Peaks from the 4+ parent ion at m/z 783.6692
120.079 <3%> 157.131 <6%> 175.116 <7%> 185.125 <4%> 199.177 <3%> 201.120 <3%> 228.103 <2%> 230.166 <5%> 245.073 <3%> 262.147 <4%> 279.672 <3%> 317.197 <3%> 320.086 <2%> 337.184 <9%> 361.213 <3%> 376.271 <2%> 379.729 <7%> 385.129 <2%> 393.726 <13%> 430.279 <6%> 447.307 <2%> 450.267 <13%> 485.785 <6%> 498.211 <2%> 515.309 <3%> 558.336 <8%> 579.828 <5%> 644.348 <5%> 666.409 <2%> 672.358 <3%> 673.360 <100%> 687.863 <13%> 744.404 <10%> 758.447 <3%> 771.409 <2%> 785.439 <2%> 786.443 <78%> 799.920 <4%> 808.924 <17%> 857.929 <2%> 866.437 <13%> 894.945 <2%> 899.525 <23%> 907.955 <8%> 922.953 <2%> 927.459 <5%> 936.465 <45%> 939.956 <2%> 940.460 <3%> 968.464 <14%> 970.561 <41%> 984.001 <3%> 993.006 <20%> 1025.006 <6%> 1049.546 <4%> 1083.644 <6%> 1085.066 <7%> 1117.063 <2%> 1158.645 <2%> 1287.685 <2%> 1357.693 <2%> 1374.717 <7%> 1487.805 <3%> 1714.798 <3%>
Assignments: 157.131 [int. IA-CO], 175.116 [y1], 185.125 [int. IA], 201.120 [int. LS], 230.166 [tag ion], 245.073 [int. DE], 262.147 [y2], 317.197 [b1], 320.086 [int. GM[Oxidation]D], 361.213 [y3], 430.279 [b2], 515.309 [y7++], 558.336 [b3], 579.828 [y8++], 644.348 [y9++], 673.360 [b4], 687.863 [y10++], 744.404 [y11++], 758.447 [a5], 786.443 [b5], 799.920 [y12-H2O++], 808.924 [y12++], 857.929 [y13-NH3++], 866.437 [y13++], 899.525 [b6], 907.955 [y14-CH4SO++], 936.465 [y15-CH4SO++], 939.956 [y14++], 940.460 [y14++ iso1], 968.464 [y15++], 970.561 [b7], 993.006 [y16-CH4SO++], 1025.006 [y16++], 1083.644 [b8], 1085.066 [y18-CH4SO++], 1117.063 [y18++], 1158.645 [y8], 1287.685 [y9], 1357.693 [y10-NH3], 1374.717 [y10], 1487.805 [y11]
Plausible peptides: {"[TMT6plex]-SLQDIIAILGM[Oxidation]DELSEEDK[TMT6plex]LT[Dehydrated]VSR": "50%", "[TMT6plex]-SLQDIIAILGM[Oxidation]DELSEED[Dehydrated]K[TMT6plex]LTVSR": "35%"}
Protein: ATP synthase F(1) complex catalytic subunit beta, mitochondrial (Atp5f1b, P56480)
Location: 433-456
Taxon: Mus musculus
Observed mass: 3130.648 Da

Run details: The sample was taken from Mus musculus. The sample: run type: fraction series; material: striatum; mixed conditions: vehicle + L-dopa and sitagliptin + L-dopa; fraction: fraction 09. Cleaved with trypsin. Fragmentation: HCD; instrument: Orbitrap Exploris 240.